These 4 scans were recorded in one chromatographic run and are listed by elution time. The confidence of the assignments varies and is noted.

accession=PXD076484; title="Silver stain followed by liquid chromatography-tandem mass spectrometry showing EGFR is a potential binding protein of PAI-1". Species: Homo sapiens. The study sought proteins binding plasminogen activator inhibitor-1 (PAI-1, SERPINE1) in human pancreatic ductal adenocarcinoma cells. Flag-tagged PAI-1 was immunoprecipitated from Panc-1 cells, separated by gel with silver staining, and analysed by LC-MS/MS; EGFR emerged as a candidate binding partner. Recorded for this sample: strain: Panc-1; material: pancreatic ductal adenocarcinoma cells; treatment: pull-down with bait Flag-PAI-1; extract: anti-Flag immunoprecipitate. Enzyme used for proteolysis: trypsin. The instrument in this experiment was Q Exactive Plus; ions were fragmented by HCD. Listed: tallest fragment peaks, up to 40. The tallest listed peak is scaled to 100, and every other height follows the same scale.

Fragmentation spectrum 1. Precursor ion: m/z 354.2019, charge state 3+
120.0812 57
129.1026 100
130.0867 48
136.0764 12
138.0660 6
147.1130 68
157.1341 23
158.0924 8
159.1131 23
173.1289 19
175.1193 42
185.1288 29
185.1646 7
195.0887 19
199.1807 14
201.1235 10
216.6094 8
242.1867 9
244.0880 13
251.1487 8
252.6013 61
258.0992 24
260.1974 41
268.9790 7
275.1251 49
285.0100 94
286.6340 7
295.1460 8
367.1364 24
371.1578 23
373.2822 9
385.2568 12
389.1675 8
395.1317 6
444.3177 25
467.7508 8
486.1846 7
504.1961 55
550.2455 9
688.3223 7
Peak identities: nothing assigned
Match: unidentified

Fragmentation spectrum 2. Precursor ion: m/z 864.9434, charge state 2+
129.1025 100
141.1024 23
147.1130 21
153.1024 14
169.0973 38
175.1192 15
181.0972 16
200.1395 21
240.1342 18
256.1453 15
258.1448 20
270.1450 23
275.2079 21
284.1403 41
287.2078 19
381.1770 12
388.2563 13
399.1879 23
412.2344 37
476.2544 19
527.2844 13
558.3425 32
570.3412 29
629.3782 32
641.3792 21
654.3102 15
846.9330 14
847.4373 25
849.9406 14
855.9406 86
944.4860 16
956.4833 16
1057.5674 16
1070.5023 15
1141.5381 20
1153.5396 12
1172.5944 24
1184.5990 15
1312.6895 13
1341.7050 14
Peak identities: nothing assigned
Match: no peptide assigned

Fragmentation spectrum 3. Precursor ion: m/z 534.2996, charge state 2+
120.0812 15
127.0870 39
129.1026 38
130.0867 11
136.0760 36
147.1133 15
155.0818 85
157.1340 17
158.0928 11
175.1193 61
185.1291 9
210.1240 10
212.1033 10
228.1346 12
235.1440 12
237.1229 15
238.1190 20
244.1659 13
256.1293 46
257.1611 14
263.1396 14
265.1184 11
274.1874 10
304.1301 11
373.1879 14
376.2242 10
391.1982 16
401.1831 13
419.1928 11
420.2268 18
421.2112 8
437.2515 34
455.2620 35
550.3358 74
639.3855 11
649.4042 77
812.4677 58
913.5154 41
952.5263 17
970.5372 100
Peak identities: nothing assigned
Match: no reliable match

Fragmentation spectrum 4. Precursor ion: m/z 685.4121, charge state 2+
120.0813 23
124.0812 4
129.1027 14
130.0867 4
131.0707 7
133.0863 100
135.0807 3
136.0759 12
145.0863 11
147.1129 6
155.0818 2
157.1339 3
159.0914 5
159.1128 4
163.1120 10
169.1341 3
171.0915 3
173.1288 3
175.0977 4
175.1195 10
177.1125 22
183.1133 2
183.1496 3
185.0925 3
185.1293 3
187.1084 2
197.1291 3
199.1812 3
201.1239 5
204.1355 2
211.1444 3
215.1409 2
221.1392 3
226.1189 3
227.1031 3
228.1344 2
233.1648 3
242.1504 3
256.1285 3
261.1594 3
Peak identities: nothing assigned
Match: no peptide assigned